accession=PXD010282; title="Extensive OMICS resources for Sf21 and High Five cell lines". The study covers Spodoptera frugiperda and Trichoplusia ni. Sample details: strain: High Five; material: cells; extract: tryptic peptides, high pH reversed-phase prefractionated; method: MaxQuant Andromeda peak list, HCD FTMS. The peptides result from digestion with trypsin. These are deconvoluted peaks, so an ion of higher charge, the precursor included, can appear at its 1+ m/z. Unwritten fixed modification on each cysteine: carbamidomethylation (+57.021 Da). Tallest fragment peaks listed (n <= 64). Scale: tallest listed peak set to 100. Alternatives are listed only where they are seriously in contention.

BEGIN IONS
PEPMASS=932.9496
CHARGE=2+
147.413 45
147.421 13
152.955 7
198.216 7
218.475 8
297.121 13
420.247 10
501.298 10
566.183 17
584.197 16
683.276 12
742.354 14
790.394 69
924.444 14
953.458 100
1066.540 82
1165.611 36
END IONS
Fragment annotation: 297.121: b3-NH3; 420.247: y4; 584.197: b6-NH3; 790.394: y8; 924.444: parent-NH3++; 953.458: y9; 1066.540: y10; 1165.611: y11
Assignment: QGQDGDVVIYGPSESSVK 0.90
Elemental formula: C79H125N21O31
Calculated monoisotopic mass: 1863.8850 Da
Precursor error: -0.2 ppm
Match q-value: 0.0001
Source protein: Activating signal cointegrator 1 complex subunit 1 (LOC113493458, A0A7E5VG84)
Species: Trichoplusia ni